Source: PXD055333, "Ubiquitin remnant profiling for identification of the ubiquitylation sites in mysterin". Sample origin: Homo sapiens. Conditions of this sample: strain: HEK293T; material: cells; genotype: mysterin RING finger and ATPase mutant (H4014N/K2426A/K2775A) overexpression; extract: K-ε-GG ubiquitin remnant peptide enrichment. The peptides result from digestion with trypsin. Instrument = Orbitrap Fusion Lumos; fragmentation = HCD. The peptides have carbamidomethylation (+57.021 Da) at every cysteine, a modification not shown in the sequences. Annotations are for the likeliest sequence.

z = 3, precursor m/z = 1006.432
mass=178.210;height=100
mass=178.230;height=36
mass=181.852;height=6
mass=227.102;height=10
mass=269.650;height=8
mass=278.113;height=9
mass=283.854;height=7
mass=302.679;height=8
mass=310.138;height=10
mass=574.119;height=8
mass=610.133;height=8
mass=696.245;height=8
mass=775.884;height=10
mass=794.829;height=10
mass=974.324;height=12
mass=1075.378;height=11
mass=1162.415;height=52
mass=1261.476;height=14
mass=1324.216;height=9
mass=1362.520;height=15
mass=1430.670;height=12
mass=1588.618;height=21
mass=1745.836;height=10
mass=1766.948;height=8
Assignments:
696.245  y5
794.829  y13^2
974.324  y7
1075.378  y8
1162.415  y9
1261.476  y10
1362.520  y11
1588.618  y13
Match: MGYK[GG]TIMVNYNPETVSTDYDMCDR 90%
PTMs: a diglycine remnant of ubiquitin on K4; Calculated mass: 3016.2711 Da; Matched intensity: 36%; Bonds covered: 7 of 23; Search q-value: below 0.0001; Protein's organism: Homo sapiens